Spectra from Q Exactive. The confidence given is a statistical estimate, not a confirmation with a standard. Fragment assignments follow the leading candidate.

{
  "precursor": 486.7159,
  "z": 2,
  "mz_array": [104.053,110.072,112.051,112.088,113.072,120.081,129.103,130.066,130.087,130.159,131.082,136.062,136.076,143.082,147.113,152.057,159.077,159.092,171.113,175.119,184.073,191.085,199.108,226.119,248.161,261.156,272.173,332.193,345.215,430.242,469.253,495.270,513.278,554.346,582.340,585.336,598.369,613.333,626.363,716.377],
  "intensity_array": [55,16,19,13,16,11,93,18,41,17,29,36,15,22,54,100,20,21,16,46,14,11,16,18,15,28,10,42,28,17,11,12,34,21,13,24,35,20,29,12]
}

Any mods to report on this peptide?
Yes, it is modified: phosphorylation on S4.

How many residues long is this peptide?
9 amino acid residues.

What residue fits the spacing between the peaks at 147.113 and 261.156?
The spacing of 114.043 matches asparagine (N), whose residue mass is 114.043.

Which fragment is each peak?
y1-H2O (129.103) | immonium M (104.053) | y1 (147.113) | y3 (332.193) | y1-NH3 (130.087) | a2 (131.082) | y2 (261.156) | y6-H3PO4 (585.336) | b2 (159.077) | y7-H3PO4 (716.377)

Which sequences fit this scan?
1) ASMS(+79.97)AIANK 98%

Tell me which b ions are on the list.
b2.

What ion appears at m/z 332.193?
The identity of the m/z 332.193 peak is y3: the last 3 residues (ANK), charge 1+.